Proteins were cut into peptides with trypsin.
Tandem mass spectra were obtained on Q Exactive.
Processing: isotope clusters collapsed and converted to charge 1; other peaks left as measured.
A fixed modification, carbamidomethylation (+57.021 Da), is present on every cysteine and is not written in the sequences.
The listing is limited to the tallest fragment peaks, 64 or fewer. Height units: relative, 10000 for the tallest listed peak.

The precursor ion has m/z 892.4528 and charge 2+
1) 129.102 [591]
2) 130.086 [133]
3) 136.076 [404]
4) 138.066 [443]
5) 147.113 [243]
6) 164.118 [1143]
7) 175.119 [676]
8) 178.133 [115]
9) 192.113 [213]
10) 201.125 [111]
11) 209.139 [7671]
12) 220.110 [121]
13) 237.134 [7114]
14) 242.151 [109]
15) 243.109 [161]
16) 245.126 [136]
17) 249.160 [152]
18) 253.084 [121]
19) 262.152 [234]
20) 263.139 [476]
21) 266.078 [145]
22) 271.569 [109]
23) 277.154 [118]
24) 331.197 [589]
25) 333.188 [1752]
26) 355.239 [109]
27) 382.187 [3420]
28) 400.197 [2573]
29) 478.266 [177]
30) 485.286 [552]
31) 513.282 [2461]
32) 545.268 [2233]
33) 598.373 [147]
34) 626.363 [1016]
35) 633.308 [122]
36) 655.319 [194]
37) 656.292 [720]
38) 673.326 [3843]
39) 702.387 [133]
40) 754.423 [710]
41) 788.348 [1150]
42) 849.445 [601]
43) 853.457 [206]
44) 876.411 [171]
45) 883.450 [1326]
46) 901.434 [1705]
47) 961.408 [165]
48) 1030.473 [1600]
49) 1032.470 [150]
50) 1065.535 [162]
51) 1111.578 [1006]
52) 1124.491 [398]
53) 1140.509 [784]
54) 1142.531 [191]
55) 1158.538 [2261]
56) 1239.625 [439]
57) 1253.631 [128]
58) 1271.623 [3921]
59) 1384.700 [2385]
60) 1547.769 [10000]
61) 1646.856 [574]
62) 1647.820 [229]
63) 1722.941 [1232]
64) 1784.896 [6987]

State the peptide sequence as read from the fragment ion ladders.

A precursor at m/z 892.4528 with charge 2+ means a neutral mass of 1782.891 Da.

Starting from water plus a proton (19.018), the y series reads from the C-terminus:
y1 175.119: +156.101 = R
y2 262.152: +87.033 = S
y3 333.188: +71.036 = A
y5 545.268: +212.080 = a gap (could be D + P, in either order)
y6 673.326: +128.058 = Q
y7 788.348: +115.022 = D
y8 901.434: +113.086 = L/I
y9 1030.473: +129.039 = E
y10 1158.538: +128.065 = Q
y11 1271.623: +113.085 = L/I
y12 1384.700: +113.077 = L/I
y13 1547.769: +163.069 = Y
Difference between MH+ and the last y ion: 236.13 = a gap (could be H + V, in either order)

Reading from the N-terminal end, the b series starts at a proton (1.007):
b2 237.134: +236.127 = a gap (could be H + V, in either order)
b3 400.197: +163.063 = Y
b4 513.282: +113.085 = L/I
b5 626.363: +113.081 = L/I
b6 754.423: +128.060 = Q
b? 1111.578: +357.155 = unidentified residues
b? 1239.625: +128.047 = Q

Together the steps give [236.127 Da]YLLQELDQ[212.080 Da]ASR, with each open stretch written as its mass. Mass does not tell L from I, so L stands for either.

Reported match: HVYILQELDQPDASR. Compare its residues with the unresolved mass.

236.127 = HV (calculated 236.127)
212.080 = PD (calculated 212.080)
The whole peptide comes to 1782.890 Da, against 1782.891 measured.

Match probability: 99%
Peak assignments: 136.076 Y immonium, 175.119 y1, 209.139 a2, 237.134 b2, 242.151 int LQ, 245.126 y2-NH3, 249.160 int YI-CO, 262.152 y2, 263.139 int VY, 277.154 int YI, 333.188 y3, 382.187 b3-H2O, 400.197 b3, 485.286 a4, 513.282 b4, 545.268 y5, 598.373 a5, 626.363 b5, 655.319 y6-H2O, 656.292 y6-NH3, 673.326 y6, 754.423 b6, 788.348 y7, 901.434 y8, 1030.473 y9, 1111.578 b9, 1158.538 y10, 1239.625 b10, 1271.623 y11, 1384.700 y12, 1547.769 y13